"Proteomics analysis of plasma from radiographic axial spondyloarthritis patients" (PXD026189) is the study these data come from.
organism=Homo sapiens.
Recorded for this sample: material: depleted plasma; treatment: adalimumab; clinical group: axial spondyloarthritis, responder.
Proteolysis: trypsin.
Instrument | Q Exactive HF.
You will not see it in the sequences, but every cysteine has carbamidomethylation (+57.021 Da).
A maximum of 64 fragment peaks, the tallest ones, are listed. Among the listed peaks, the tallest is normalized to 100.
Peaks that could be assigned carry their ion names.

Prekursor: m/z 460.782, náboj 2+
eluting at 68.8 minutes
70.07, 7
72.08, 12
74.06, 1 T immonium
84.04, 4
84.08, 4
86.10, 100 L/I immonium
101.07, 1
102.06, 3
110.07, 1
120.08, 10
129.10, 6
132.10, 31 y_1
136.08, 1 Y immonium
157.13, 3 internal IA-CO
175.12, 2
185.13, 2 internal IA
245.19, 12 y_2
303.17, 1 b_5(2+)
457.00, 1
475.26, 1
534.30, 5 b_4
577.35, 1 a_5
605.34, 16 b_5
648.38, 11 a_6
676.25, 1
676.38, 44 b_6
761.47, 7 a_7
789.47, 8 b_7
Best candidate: RYTIAALL, strong
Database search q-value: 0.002
From protein: Transthyretin (TTR, P02766)
Residues: 124-131
Species: Homo sapiens
Peptide ends: one end was not made by the enzyme
Order not fixed by the main ion series: R1-I4